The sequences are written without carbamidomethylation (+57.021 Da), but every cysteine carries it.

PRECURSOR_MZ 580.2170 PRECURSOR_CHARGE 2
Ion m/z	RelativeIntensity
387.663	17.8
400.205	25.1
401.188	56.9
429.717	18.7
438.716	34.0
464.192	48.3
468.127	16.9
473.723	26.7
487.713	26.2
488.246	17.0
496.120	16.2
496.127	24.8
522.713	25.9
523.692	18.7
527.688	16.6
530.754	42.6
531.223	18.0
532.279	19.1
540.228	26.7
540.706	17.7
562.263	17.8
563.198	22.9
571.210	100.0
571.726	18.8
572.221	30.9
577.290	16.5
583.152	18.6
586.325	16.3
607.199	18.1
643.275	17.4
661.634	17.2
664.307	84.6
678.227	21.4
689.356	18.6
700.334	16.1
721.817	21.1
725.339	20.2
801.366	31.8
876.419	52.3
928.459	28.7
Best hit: DY[Phospho]HSLCER [99%]
Calculated mass: 1158.4165 Da
Precursor error: +2.5 ppm
Share of listed intensity explained: 37%
Backbone bonds with an ion: 4 of 7
Residues the ladder does not order: D1-Y2, C6-R8
Labelled peaks:
401.188	y6²⁺
464.192	y3
468.127	a3
496.120	b3
531.223	parent-H3PO4²⁺
571.210	parent-H2O²⁺
583.152	b4
664.307	y5
678.227	b5-H2O
801.366	y6

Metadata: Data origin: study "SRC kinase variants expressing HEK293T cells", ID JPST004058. Sample organism: Homo sapiens. Experimental condition: strain: HEK293T; material: cell lysate; extract: TiO2 phosphopeptide enrichment. Digestion enzyme: trypsin.